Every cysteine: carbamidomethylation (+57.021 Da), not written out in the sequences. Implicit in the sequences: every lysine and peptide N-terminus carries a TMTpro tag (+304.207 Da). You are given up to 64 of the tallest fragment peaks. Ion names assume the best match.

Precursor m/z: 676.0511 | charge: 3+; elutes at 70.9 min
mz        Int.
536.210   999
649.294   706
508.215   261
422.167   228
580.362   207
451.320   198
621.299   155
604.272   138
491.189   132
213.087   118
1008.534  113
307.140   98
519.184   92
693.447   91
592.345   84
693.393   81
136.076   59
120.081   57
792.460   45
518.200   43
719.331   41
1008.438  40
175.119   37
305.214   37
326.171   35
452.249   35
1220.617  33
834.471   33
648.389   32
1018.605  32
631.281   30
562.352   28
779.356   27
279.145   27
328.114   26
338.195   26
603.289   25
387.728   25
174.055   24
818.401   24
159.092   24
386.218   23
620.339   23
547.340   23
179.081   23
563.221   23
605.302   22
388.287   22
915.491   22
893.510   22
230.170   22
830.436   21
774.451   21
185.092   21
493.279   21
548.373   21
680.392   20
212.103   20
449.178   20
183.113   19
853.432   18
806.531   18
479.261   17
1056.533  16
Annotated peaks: 305.214 [cleaved tag], 451.320 [y1], 493.279 [b2], 562.352 [y2-H2O], 580.362 [y2], 592.345 [b3], 693.393 [b4], 693.447 [y3], 774.451 [b5-H2O], 792.460 [b5], 806.531 [y4], 893.510 [b6], 1008.534 [b7], 1018.605 [y6], 1220.617 [b9]
Sequence: GMVTVTDPDLIEK (99%)
Modified residues: only the fixed ones
Precursor error: +0.1 ppm
Bond coverage: 10 of 12
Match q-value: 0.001
Protein match: Ubiquitin-like modifier-activating enzyme 6 (Uba6, Q8C7R4)
Position in protein: 491-503
Order taken from the database: G1-M2, P8-D9

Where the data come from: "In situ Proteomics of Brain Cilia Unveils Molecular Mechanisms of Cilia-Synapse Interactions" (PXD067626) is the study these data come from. Taxonomy: Mus musculus. Recorded for this sample: extract: streptavidin-enriched biotinylated proteins; fraction: fraction 4. Peptides were generated by digestion with trypsin. Frag. method: HCD.